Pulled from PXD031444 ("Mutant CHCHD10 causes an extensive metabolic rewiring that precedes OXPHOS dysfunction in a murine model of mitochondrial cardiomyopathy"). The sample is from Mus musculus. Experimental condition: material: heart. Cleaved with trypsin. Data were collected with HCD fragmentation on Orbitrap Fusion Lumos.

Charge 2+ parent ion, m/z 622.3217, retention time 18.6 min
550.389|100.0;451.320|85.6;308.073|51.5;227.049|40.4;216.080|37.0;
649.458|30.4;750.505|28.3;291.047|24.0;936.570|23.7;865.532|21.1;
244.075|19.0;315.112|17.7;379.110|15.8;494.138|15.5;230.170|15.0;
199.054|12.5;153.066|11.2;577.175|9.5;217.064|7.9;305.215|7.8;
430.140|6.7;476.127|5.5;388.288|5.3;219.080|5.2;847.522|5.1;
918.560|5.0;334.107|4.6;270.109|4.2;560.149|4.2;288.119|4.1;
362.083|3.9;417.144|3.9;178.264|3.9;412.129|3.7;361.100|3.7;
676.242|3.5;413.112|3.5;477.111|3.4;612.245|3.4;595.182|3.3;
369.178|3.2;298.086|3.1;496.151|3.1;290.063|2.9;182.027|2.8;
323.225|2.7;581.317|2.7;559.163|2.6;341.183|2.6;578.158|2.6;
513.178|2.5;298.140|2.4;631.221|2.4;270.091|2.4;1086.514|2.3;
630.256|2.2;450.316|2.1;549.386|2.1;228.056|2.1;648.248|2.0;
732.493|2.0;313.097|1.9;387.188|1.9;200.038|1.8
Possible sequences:
1. C[Carbamidomethyl]M[Oxidation]ADTVVK[TMTpro] [0.99]
PTMs: carbamidomethylation on C1, oxidation on M2 and a TMTpro tag on K8; Elemental formula: C45[13C]7H91N11[15N]2O17S2; Monoisotopic mass: 1242.6273 Da; Mass error: +1.3 ppm; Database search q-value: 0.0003; Protein: MICOS complex subunit Mic10 (Micos10, Q7TNS2); Location: 13-20; Protein's organism: Mus musculus; Observed mass: 1242.629 Da
Identified fragments: internal M[Oxidation]A (219.08), b2-CH4SO (244.08), internal ADT-H2O (270.11), internal ADT (288.12), b2-H2O (290.06), cleaved tag (305.22), b2 (308.07), b3-CH4SO (315.11), internal M[Oxidation]AD (334.11), b3-H2O (361.10), b3 (379.11), internal ADTV (387.19), b4-CH4SO (430.14), y1 (451.32), b4-H2O (476.13), b4 (494.14), y2 (550.39), b5-H2O (577.18), b5 (595.18), b6-CH4SO (630.26), y3 (649.46), b6-H2O (676.24), y4-H2O (732.49), y4 (750.51), y5-H2O (847.52), y5 (865.53), y6-H2O (918.56), y6 (936.57)